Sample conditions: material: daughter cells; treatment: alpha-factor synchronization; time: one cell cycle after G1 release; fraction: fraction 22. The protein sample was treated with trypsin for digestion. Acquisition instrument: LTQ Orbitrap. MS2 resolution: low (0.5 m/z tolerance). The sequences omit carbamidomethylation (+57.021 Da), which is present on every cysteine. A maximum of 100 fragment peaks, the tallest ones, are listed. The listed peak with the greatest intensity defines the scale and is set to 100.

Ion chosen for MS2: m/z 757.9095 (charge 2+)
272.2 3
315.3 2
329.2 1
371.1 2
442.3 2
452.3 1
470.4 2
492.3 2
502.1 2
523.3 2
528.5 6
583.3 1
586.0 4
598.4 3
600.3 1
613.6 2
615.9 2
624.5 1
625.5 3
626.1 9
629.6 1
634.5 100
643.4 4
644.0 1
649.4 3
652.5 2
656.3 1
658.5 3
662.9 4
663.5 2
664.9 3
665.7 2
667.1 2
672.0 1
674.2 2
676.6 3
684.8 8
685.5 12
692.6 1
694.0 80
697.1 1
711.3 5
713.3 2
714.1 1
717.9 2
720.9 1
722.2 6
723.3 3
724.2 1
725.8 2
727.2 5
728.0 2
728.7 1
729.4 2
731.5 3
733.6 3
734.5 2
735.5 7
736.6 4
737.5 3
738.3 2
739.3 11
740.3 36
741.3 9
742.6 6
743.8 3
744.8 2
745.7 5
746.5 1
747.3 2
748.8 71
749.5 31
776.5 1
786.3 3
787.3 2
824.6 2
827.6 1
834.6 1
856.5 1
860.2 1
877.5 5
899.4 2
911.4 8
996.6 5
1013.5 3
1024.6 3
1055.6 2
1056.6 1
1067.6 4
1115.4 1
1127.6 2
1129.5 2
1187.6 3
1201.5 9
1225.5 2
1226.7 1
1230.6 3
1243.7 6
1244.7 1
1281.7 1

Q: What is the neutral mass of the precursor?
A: The calculation (m/z − 1.00728) × 2 returns 1513.804 Da.

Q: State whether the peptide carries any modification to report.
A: Negative.

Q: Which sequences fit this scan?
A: RDGSLAWLRPDTK
Posterior probability: 95%

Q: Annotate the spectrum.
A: 272.2 is b2+, 442.3 is y4-H2O+, 598.4 is y5-H2O+, 634.5 is b11++, 711.3 is y6-H2O+, 748.8 is p-H2O++, 786.3 is b7+, 787.3 is b7+ 13C, 1243.7 is y11+, 1244.7 is y11+ 13C

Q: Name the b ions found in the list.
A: b2, b7 and b11.